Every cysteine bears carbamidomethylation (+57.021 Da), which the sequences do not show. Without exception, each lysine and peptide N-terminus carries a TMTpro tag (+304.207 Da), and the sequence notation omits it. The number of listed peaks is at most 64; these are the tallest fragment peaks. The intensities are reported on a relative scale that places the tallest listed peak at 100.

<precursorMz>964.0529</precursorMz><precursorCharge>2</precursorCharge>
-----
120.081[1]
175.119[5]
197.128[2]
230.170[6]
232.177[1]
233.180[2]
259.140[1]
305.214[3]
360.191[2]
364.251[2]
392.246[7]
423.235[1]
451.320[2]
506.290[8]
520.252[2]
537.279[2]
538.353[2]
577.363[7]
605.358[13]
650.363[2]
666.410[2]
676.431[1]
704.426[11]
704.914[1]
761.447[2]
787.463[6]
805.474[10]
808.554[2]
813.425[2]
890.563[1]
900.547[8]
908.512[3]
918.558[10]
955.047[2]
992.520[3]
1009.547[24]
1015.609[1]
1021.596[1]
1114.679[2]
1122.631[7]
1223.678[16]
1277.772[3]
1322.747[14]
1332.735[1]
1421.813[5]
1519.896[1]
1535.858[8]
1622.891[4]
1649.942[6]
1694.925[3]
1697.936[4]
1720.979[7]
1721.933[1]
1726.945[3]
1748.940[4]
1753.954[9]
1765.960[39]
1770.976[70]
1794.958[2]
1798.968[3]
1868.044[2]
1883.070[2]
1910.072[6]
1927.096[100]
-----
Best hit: SNVVTLPVYLNFTR
ID confidence: 0.99
Precursor mass error: +0.7 ppm
Intensity explained: 59%
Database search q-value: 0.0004
Neutral mass: 1926.091 Da
Order taken from the database: F12-T13
Marked peaks:
1927.096: precursor
1009.547: y8
1223.678: y10
1322.747: y11
605.358: b3
704.426: b4
918.558: b6
805.474: b5
506.290: b2
900.547: b6-H2O
1535.858: y13
392.246: b1
577.363: a3
1122.631: y9
787.463: b5-H2O
175.119: y1
1421.813: y12
305.214: tag ion
992.520: y8-NH3
813.425: y6
1114.679: b8
360.191: internal-PVY
955.047: precursor-H2O^2
520.252: y4-NH3
650.363: y5
364.251: a1
537.279: y4
676.431: a4
1015.609: b7
120.081: imm(F)
890.563: a6
259.140: y2-NH3
423.235: y3

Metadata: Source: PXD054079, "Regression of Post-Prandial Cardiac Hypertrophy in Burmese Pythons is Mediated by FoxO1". The sample derives from Python bivittatus. Sample details: material: heart ventricle tissue; mixed: pooled feeding timepoints (TMT multiplex). Protease for the digest: trypsin. For these measurements the instrument was Q Exactive HF-X. Note that fragments of known charge are reported as if singly charged.